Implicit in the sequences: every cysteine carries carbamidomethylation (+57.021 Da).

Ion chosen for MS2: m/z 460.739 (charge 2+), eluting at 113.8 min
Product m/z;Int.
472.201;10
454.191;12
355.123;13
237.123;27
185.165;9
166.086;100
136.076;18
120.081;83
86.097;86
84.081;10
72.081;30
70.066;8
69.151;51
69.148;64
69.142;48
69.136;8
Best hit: EQDVVIAF (0.80)
Neutral mass: 919.463 Da
Interpreted peaks:
y1: 166.086
y2: 237.123
b4: 472.201
b3-H2O: 355.123
b4-H2O: 454.191
V immonium: 72.081
L/I immonium: 86.097
F immonium: 120.081

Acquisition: The specimen is from Caenorhabditis elegans. Recorded for this sample: material: whole animals, neuronal proteins labelled by TurboID; genotype: pan-neuronal pkc-1(A160E) gain of function; pan-neuronal TurboID; time: young adult; extract: streptavidin-enriched proteins, total peptides. Protease for the digest: trypsin. The measurements used Q Exactive HF as the mass spectrometer and HCD for fragmentation.